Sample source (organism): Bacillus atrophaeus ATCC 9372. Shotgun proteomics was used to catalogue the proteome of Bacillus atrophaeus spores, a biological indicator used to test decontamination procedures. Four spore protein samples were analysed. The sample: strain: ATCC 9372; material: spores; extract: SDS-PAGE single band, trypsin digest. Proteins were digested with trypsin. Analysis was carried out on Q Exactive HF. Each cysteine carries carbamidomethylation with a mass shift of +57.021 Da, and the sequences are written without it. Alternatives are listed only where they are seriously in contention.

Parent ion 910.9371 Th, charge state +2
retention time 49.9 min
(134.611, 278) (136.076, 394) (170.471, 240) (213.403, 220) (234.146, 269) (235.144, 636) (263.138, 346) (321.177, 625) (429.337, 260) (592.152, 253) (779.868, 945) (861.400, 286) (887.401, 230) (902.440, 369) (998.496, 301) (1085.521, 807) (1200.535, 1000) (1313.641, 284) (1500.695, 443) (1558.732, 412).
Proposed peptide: VYSGTLDSGSYVRN[Deamidated]SSK
P(correct): 95%
Also possible: none
Modifications: deamidation on N14; Chemical formula: C77H121N21O30; Precursor mass error: +0.5 ppm; Explained intensity: 78%; Cleavages seen: 8 of 16; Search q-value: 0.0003; Protein match: Elongation factor G (fusA, A0ABN3ZF15); Species: Bacillus atrophaeus; Neutral mass: 1819.860 Da; Residues the ladder does not order: S3-T5, G9-N14, S16-K17
Fragment annotation: 234.15 is y(2) | 321.18 is y(3) | 998.50 is y(9) | 1085.52 is y(10) | 1200.54 is y(11) | 1313.64 is y(12) | 1558.73 is y(15) | 779.87 is y(15)++ | 861.40 is y(16)++ | 263.14 is b(2) | 1500.70 is b(14) | 235.14 is a(2) | 136.08 is immonium Y